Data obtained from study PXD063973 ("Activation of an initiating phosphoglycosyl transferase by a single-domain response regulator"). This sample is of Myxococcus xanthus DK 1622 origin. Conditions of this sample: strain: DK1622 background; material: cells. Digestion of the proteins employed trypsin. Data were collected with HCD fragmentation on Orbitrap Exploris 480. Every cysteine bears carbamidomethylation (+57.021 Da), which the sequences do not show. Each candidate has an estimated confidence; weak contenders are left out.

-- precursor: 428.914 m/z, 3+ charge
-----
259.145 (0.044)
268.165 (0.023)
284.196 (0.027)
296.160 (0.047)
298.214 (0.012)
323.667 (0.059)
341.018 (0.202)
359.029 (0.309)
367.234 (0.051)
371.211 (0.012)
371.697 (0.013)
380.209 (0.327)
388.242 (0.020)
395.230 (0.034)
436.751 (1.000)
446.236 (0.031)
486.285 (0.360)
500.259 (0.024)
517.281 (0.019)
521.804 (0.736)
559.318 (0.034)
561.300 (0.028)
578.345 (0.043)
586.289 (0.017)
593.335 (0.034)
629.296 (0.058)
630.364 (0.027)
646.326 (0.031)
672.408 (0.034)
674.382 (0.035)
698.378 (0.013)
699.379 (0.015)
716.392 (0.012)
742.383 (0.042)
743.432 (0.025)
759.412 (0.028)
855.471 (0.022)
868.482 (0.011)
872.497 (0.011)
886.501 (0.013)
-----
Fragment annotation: y4++ (259.145), LAV internal (284.196), b3-H2O+ (296.160), y5++ (323.667), y3-NH3+ (371.211), y6-NH3++ (371.697), y6++ (380.209), y3+ (388.242), b4-H2O+ (395.230), y7++ (436.751), y8++ (486.285), y4-NH3+ (500.259), y4+ (517.281), y9++ (521.804), y10++ (578.345), y5-NH3+ (629.296), y5+ (646.326), y6-NH3+ (742.383), y6+ (759.412), y7-NH3+ (855.471), y7+ (872.497)
Suggested sequence: ELAVLLEEGRR
Confidence in the match: 99%
Molecular formula: C55H97N17O18
Monoisotopic mass: 1283.7197 Da
Backbone bonds with an ion: 8 of 10
Protein: Twitching motility protein (MXAN_6705, Q1CXQ1)
Protein's organism: Myxococcus xanthus
Observed mass: 1283.720 Da
Order not fixed by the main ion series: G9-R11